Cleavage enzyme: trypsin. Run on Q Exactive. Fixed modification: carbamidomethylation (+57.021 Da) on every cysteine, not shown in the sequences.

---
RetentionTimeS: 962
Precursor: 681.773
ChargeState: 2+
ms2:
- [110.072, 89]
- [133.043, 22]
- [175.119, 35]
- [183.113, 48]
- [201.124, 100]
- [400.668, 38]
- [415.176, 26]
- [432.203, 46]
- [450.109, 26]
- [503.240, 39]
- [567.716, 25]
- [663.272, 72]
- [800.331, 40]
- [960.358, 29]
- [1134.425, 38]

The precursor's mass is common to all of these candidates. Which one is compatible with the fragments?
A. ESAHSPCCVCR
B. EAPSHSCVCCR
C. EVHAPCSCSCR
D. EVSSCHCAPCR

The answer is EVSSCHCAPCR, option D.

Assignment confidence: secure
Fragment annotation: a2 at 201.12, imm. H at 110.07, y5 at 663.27, y3 at 432.20, y6 at 800.33, y4 at 503.24, y6^2 at 400.67, y9 at 1134.43, y1 at 175.12, y7 at 960.36, y3-NH3 at 415.18, y9^2 at 567.72, imm. C(cam) at 133.04